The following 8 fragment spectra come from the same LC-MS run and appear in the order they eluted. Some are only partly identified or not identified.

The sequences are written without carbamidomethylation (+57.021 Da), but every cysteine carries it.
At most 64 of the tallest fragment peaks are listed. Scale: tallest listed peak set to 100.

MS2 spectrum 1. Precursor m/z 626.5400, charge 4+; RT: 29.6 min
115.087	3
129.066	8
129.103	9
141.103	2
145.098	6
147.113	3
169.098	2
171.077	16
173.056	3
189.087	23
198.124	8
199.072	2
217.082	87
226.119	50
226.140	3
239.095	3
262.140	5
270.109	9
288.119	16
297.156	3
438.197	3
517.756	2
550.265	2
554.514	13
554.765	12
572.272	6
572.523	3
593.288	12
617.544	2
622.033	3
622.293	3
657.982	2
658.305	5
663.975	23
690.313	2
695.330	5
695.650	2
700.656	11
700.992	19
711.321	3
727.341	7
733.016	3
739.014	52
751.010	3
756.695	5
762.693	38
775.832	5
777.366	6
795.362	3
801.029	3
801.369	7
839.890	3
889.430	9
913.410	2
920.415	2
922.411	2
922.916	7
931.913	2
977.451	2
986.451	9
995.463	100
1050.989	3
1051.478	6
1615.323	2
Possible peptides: {"TDAPQPDVKEEEEEKEEEKDK at M+1": "80%", "TDAPQ(+0.98)PDVKEEEEEKEEEKDK": "5%"}
Source protein: Calnexin (CANX, P27824)
Precursor neutral mass: 2502.131 Da (M+1 peak)
Interpreted peaks under the best match:
* 129.103 = y1-H2O+
* 141.103 = internal AP-CO
* 147.113 = y1+
* 169.098 = internal AP
* 189.087 = a2+
* 198.124 = internal PQ-CO
* 199.072 = b2-H2O+
* 217.082 = b2+
* 226.119 = internal PQ
* 262.140 = y2+
* 270.109 = b3-H2O+
* 288.119 = b3+
* 297.156 = internal APQ
* 438.197 = internal PQPD
* 517.756 = y8++
* 554.514 = y18++++
* 554.765 = y18++++ 13C
* 572.272 = y19++++
* 572.523 = y19++++ 13C
* 593.288 = y14+++
* 622.033 = precursor-NH3++++
* 663.975 = y16+++
* 711.321 = y11++
* 739.014 = y18+++
* 762.693 = y19+++
* 775.832 = y12++
* 777.366 = y6+
* 801.029 = y20+++
* 801.369 = y20+++ 13C
* 839.890 = y13++
* 889.430 = y14++
* 986.451 = y16-H2O++
* 995.463 = y16++
* 1050.989 = y17-NH3++

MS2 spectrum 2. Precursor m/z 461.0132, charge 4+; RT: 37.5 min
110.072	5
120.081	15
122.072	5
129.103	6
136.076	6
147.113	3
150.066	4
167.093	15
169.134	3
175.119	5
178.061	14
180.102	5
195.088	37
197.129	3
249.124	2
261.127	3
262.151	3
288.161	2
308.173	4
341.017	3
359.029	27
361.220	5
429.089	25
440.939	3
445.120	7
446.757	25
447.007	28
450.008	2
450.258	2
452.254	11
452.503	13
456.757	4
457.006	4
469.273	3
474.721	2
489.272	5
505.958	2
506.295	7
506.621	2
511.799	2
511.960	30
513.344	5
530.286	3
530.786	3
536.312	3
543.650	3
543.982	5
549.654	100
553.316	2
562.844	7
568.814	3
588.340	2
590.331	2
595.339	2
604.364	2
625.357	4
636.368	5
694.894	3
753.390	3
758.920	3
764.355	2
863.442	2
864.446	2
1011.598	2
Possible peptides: {"GHIQRLNLRYTQVSR": "99%"}
Modified residues: none
Share of listed intensity explained: 57%
Source protein: Glycerophosphodiester phosphodiesterase domain-containing protein 5 (GDPD5, Q8WTR4)
Precursor neutral mass: 1840.024 Da
Interpreted peaks:
* 110.072 = imm(H)
* 136.076 = imm(Y)
* 167.093 = a2+
* 175.119 = y1+
* 195.088 = b2+
* 262.151 = y2+
* 308.173 = b3+
* 361.220 = y3+
* 446.757 = y14++++
* 447.007 = y14++++ 13C
* 456.757 = precursor-NH3++++
* 457.006 = precursor-NH3++++ 13C
* 469.273 = y11+++
* 511.960 = y12+++
* 536.312 = b9-NH3++
* 549.654 = y13+++
* 568.814 = y9++
* 590.331 = y5+
* 595.339 = y14+++
* 625.357 = y10++
* 694.894 = y11-NH3++
* 753.390 = y6+
* 758.920 = y12-NH3++

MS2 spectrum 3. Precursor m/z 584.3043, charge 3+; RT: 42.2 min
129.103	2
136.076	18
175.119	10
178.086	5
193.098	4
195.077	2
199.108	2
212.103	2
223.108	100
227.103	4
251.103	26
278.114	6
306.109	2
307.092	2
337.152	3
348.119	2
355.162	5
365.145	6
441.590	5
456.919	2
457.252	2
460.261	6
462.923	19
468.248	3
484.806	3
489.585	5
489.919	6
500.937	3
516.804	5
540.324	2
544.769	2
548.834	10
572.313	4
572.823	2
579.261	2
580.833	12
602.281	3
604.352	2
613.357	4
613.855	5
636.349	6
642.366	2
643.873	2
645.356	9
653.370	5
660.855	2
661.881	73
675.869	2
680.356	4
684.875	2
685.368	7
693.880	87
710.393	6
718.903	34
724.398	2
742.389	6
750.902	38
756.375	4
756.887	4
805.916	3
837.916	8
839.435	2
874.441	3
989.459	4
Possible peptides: {"SYNPEQIM(+15.99)LSAAVRR": "99%"}
Modified residues: oxidation on M8
Share of listed intensity explained: 83%
Source protein: Glycerophosphodiester phosphodiesterase domain-containing protein 5 (GDPD5, Q8WTR4)
Precursor neutral mass: 1749.891 Da
Interpreted peaks:
* 136.076 = imm(Y)
* 175.119 = y1+
* 199.108 = internal PE-CO
* 212.103 = internal NP
* 223.108 = a2+
* 227.103 = internal PE
* 251.103 = b2+
* 278.114 = internal YN
* 337.152 = a3+
* 348.119 = b3-NH3+
* 355.162 = internal PEQ
* 365.145 = b3+
* 460.261 = y8++
* 462.923 = y12+++
* 468.248 = internal PEQI
* 484.806 = y9-CH4SO++
* 500.937 = y13+++
* 516.804 = y9++
* 548.834 = y10-CH4SO++
* 580.833 = y10++
* 613.357 = y11-CH4SO++
* 613.855 = y11-CH4SO++ 13C
* 636.349 = y11-H2O++
* 642.366 = y6-NH3+
* 645.356 = y11++
* 661.881 = y12-CH4SO++
* 684.875 = y12-H2O++
* 685.368 = y12-NH3++
* 693.880 = y12++
* 718.903 = y13-CH4SO++
* 742.389 = y13-NH3++
* 750.902 = y13++

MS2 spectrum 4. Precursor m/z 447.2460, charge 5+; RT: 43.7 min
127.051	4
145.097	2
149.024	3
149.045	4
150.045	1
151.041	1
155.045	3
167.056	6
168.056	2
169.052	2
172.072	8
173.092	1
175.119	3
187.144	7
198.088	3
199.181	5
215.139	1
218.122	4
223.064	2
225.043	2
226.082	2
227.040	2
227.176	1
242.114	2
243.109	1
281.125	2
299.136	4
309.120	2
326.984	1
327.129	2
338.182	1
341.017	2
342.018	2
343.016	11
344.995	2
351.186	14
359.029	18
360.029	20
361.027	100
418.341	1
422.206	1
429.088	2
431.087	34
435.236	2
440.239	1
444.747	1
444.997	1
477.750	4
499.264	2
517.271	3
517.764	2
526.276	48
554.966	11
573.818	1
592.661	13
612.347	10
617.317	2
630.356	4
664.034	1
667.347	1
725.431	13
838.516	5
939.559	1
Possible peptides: {"GNATLLLNLRDPPREHPYR": "99%"}
Modified residues: none
Share of listed intensity explained: 31%
Source protein: Glycerophosphodiester phosphodiesterase domain-containing protein 5 (GDPD5, Q8WTR4)
Precursor neutral mass: 2231.194 Da
Interpreted peaks:
* 155.045 = b2-NH3+
* 172.072 = b2+
* 175.119 = y1+
* 218.122 = y3++
* 226.082 = b3-NH3+
* 243.109 = b3+
* 327.129 = b4-NH3+
* 338.182 = y2+
* 351.186 = y8+++
* 435.236 = y3+
* 477.750 = y7++
* 499.264 = internal NLRD
* 517.271 = y12+++
* 517.764 = y8-NH3++
* 526.276 = y8++
* 554.966 = y13+++
* 592.661 = y14+++
* 617.317 = internal PPREH
* 630.356 = y15+++
* 664.034 = y16+++

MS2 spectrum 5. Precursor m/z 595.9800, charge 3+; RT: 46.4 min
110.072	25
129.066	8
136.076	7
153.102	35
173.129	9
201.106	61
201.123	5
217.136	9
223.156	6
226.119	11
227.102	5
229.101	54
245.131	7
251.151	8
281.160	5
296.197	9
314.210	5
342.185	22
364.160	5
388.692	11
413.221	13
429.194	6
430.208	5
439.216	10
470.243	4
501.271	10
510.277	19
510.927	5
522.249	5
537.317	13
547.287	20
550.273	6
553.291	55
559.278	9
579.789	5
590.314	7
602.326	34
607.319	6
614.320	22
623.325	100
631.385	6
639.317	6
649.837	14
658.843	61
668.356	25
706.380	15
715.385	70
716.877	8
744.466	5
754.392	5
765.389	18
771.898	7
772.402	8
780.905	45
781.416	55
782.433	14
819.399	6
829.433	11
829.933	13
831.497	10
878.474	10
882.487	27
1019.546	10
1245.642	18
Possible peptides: {"GAPMLAPEHTLMSFRK": "99%"}
Modified residues: none
Share of listed intensity explained: 69%
Source protein: Glycerophosphodiester phosphodiesterase domain-containing protein 5 (GDPD5, Q8WTR4)
Precursor neutral mass: 1784.918 Da
Interpreted peaks:
* 110.072 = imm(H)
* 129.066 = b2+
* 201.106 = internal PM-CO
* 217.136 = internal ML-CO
* 226.119 = b3+
* 227.102 = internal PE
* 229.101 = internal PM
* 245.131 = internal ML
* 342.185 = internal PML
* 364.160 = internal PEH
* 413.221 = internal APML
* 470.243 = b5+
* 501.271 = y8-H2O++
* 510.277 = y8++
* 522.249 = internal MSFR
* 537.317 = y4+
* 553.291 = y14+++
* 614.320 = y10-H2O++
* 623.325 = y10++
* 639.317 = internal PMLAPE
* 649.837 = y11-H2O++
* 658.843 = y11++
* 668.356 = y5+
* 706.380 = y12-H2O++
* 715.385 = y12++
* 771.898 = y13-H2O++
* 772.402 = y13-H2O++ 13C
* 780.905 = y13++
* 829.433 = y14++
* 829.933 = y14++ 13C
* 882.487 = y7+
* 1019.546 = y8+
* 1245.642 = y10+

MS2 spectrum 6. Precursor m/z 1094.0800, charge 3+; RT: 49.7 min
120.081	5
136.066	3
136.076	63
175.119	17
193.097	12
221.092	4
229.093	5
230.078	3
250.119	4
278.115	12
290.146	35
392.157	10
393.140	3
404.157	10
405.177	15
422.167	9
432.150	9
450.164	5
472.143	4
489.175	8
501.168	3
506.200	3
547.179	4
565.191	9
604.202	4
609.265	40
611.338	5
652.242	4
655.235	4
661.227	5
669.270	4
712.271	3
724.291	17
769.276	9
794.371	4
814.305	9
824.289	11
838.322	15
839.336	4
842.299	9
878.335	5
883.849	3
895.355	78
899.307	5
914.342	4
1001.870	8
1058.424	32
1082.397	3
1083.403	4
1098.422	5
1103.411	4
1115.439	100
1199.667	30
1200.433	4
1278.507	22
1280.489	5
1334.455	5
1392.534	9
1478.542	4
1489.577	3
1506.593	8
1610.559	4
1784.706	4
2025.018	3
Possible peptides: {"GGDGYDGGYGGFDDYGGYNNYGYGNDGFDDR at M+1": "90%"}
Modified residues: none
Share of listed intensity explained: 79%
Source protein: Heterogeneous nuclear ribonucleoprotein H3 (HNRNPH3, P31942)
Precursor neutral mass: 3279.218 Da (M+1 peak)
Interpreted peaks:
* 120.081 = imm(F)
* 136.076 = imm(Y)
* 175.119 = y1+
* 193.097 = internal GY-CO
* 221.092 = internal GY
* 229.093 = internal NN
* 230.078 = b3+
* 250.119 = internal YN-CO
* 278.115 = internal YN
* 290.146 = y2+
* 392.157 = internal YNN
* 393.140 = internal GDGY
* 405.177 = y3+
* 422.167 = a5+
* 432.150 = b5-H2O+
* 450.164 = b5+
* 547.179 = b6-H2O+
* 565.191 = b6+
* 604.202 = b7-H2O+
* 609.265 = y5+
* 661.227 = b8-H2O+
* 724.291 = y6+
* 814.305 = a9+
* 824.289 = b9-H2O+
* 842.299 = b9+
* 878.335 = y8-NH3+
* 883.849 = y16-NH3++
* 895.355 = y8+
* 1058.424 = y9+
* 1098.422 = y10-NH3+
* 1103.411 = b12+
* 1115.439 = y10+
* 1200.433 = b13-H2O+
* 1278.507 = y11+
* 1392.534 = y12+
* 1489.577 = y13-NH3+
* 1506.593 = y13+
* 1610.559 = b17+

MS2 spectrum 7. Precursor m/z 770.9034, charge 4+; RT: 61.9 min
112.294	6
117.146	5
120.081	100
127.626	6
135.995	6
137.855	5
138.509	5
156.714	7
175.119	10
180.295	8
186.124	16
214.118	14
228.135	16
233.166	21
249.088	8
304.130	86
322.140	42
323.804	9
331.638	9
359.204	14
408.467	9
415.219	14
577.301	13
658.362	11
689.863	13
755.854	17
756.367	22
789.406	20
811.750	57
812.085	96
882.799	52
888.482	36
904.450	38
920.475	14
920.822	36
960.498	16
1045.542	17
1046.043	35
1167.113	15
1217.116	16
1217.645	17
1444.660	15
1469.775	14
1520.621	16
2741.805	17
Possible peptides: {"SSFINVTLEAVLHSGFPQHQVMWLPSR": "90%"}
Modified residues: none
Share of listed intensity explained: 69%
Source protein: Glycerophosphodiester phosphodiesterase domain-containing protein 5 (GDPD5, Q8WTR4)
Precursor neutral mass: 3079.584 Da
Interpreted peaks:
* 120.081 = imm(F)
* 175.119 = y1+
* 186.124 = internal NV-CO
* 214.118 = internal NV
* 228.135 = y4-NH3++
* 304.130 = b3-H2O+
* 322.140 = b3+
* 359.204 = y3+
* 415.219 = internal TLEA
* 577.301 = y9++
* 658.362 = y5+
* 689.863 = y11++
* 789.406 = y6+
* 811.750 = y21+++
* 812.085 = y21+++ 13C
* 882.799 = y23+++
* 888.482 = y7+
* 920.475 = y24+++
* 960.498 = y16++
* 1045.542 = y18++
* 1046.043 = y18++ 13C
* 1217.116 = y21++

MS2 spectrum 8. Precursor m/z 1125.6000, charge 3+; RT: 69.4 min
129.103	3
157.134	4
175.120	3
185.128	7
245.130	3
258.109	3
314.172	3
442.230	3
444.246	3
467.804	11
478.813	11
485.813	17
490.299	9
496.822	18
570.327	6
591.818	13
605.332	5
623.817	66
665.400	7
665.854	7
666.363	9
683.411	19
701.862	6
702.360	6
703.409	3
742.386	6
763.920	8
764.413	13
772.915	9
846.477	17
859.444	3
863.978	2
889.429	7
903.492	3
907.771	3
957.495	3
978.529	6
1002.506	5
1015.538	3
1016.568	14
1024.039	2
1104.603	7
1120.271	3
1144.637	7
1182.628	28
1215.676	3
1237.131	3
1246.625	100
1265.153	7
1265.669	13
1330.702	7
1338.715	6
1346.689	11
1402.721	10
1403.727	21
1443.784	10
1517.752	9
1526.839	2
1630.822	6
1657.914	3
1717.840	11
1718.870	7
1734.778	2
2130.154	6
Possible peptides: {"ALEQKLYGLQADITISLDGVPFLM(+15.99)HDTTLR": "99%"}
Modified residues: oxidation on M24
Share of listed intensity explained: 78%
Source protein: Glycerophosphodiester phosphodiesterase domain-containing protein 5 (GDPD5, Q8WTR4)
Precursor neutral mass: 3373.778 Da
Interpreted peaks:
* 157.134 = a2+
* 175.120 = y1+
* 185.128 = b2+
* 245.130 = internal PF
* 258.109 = internal EQ
* 314.172 = b3+
* 442.230 = b4+
* 490.299 = y4+
* 570.327 = b5+
* 591.818 = y10-CH4SO++
* 605.332 = y5+
* 623.817 = y10++
* 665.400 = b6-H2O+
* 665.854 = b12++
* 683.411 = b6+
* 701.862 = y12++
* 702.360 = y12++ 13C
* 742.386 = y6+
* 763.920 = b14-H2O++
* 764.413 = b14-NH3++
* 772.915 = b14++
* 846.477 = b7+
* 859.444 = y15++
* 863.978 = b16-H2O++
* 889.429 = y7+
* 903.492 = b8+
* 957.495 = y17-H2O++
* 978.529 = b18-NH3++
* 1002.506 = y8+
* 1015.538 = b19++
* 1016.568 = b9+
* 1104.603 = b21-H2O++
* 1144.637 = b10+
* 1182.628 = y10-CH4SO+
* 1215.676 = b11+
* 1246.625 = y10+
* 1265.153 = y23++
* 1330.702 = b12+
* 1338.715 = y12-CH4SO+
* 1346.689 = y24++
* 1402.721 = y12+
* 1443.784 = b13+
* 1517.752 = y13+
* 1526.839 = b14-H2O+
* 1630.822 = y14+
* 1657.914 = b15+
* 1717.840 = y15+

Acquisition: The analysed material came from Homo sapiens. The enzyme used for digestion was trypsin. Fragmentation was done with HCD.